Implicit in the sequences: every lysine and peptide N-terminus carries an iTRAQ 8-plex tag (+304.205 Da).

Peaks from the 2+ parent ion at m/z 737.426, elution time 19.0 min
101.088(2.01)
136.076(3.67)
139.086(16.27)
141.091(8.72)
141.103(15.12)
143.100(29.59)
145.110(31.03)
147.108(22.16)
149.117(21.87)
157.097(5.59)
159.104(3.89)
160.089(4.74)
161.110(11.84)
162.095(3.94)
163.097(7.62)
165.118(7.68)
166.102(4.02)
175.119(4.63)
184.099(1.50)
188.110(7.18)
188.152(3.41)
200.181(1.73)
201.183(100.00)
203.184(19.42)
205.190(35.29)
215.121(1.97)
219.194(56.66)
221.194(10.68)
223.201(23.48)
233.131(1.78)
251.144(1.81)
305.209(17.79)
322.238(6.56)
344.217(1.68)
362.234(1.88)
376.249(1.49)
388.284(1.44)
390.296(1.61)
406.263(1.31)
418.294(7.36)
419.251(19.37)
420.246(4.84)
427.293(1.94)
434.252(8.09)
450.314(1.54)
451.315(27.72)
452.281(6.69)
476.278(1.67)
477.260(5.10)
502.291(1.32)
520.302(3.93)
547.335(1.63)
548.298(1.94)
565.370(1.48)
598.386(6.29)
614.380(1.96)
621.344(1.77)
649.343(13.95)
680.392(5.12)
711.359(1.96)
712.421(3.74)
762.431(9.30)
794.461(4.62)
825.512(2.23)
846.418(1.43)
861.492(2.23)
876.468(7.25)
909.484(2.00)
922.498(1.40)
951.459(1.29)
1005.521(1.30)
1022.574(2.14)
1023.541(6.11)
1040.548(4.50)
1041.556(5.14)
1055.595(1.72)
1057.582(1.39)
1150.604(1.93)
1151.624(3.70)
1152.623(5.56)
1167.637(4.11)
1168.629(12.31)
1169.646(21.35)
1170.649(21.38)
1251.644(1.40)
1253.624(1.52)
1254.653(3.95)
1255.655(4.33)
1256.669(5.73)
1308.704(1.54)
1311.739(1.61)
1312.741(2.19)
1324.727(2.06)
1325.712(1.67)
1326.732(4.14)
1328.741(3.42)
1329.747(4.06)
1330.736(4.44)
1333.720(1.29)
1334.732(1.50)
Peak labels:
m/z 305.209: intact tag
m/z 419.251: b1
m/z 451.315: y1
m/z 502.291: b2-H2O
m/z 520.302: b2
m/z 598.386: y2
m/z 621.344: a3
m/z 649.343: b3
m/z 712.421: y3
m/z 762.431: b4
m/z 825.512: y4
m/z 876.468: b5
m/z 1005.521: b6-H2O
m/z 1023.541: b6
m/z 1055.595: y6
Sequences that fit:
1. NTEINFK, probability 0.90
Mods: only the fixed ones
Monoisotopic mass: 1472.8449 Da
Share of listed intensity explained: 15%
Bond coverage: 6 of 6
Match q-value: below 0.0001
Neutral mass: 1472.837 Da
Order not shown by the fragments: none

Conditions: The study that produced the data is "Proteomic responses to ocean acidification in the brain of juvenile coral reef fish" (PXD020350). The biological material was derived from Acanthochromis polyacanthus. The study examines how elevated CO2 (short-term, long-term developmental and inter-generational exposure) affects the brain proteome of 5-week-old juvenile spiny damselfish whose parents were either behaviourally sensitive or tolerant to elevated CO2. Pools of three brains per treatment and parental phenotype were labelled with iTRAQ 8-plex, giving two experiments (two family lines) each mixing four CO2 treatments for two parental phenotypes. Conditions of this sample: material: whole brain; time: juvenile, 5 weeks old; extract: protein, tryptic peptides, SCX fractionated; mixed channels: control and elevated CO2 (short-term, long-term, inter-generational) for sensitive and tolerant parental phenotypes. The protease used was trypsin. Note that the instrument was Q Exactive HF.